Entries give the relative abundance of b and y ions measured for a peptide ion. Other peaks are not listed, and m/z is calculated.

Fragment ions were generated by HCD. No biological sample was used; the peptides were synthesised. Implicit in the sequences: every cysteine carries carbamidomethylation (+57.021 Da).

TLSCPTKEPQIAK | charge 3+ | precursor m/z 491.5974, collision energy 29
147.113  10 = y1
215.139  19 = b2
218.150  10 = y2
278.676  3 = y5²⁺
302.171  1 = b3
331.234  1 = y3
407.245  4 = y7²⁺
457.769  2 = y8²⁺
506.295  61 = y9²⁺
556.345  15 = y5
586.311  12 = y10²⁺
629.827  100 = y11²⁺
685.388  5 = y6
686.369  22 = y12²⁺
813.483  5 = y7
914.531  3 = y8
1011.583  31 = y9

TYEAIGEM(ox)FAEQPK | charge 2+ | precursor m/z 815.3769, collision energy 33
147.113  6 = y1
244.166  53 = y2
265.118  100 = b2
372.224  15 = y3
394.161  70 = b3
433.707  2 = y7²⁺
465.198  56 = b4
501.267  15 = y4
572.304  17 = y5
578.282  4 = b5
583.282  6 = y10²⁺
719.372  14 = y6
866.408  12 = y7
995.450  8 = y8
1052.472  64 = y9
1058.450  1 = b9
1165.556  18 = y10
1236.593  13 = y11
1365.635  8 = y12

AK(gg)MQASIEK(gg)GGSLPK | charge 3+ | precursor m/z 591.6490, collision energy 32
147.113  14 = y1
244.166  100 = y2
314.182  17 = b2
357.250  8 = y3
366.179  6 = b6²⁺
400.735  11 = y7²⁺
444.282  5 = y4
445.223  14 = b3
465.256  8 = y8²⁺
501.303  13 = y5
521.798  10 = y9²⁺
558.325  84 = y6
573.281  12 = b4
600.833  6 = y11²⁺
644.318  21 = b5
730.382  14 = y13²⁺
731.350  21 = b6
800.462  44 = y7
844.435  12 = b7
929.505  59 = y8
973.477  8 = b8
1042.589  13 = y9
1129.621  12 = y10
1200.658  19 = y11